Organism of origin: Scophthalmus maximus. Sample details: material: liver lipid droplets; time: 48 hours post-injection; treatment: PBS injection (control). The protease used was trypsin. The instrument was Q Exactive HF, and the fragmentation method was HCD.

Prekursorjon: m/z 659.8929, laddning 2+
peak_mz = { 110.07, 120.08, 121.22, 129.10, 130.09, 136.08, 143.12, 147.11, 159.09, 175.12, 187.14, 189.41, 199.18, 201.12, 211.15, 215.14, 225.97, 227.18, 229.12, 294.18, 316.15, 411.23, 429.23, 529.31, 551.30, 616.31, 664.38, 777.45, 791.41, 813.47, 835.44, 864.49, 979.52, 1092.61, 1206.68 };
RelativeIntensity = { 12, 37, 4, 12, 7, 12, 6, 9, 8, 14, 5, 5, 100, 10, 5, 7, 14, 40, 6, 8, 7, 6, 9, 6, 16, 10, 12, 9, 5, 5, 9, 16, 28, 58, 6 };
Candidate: LILDSIIWAFK [0.99]
Modified residues: none
Elemental formula: C66H103N13O15
Intensity explained: 73%
Bonds covered: 7 of 10
Matched peaks: 147.11 y1 +K, 294.18 y2 +F, 551.30 y4 +WA, 664.38 y5 +I, 864.49 y7 +SI, 979.52 y8 +D, 1092.61 y9 +L, 227.18 b2 +LI, 129.10 y1-H2O, 130.09 y1-NH3, 199.18 a2, 201.12 internal-SI, 229.12 internal-LD, 316.15 internal-LDS, 429.23 internal-ILDS, 120.08 Imm-F, 159.09 Imm-W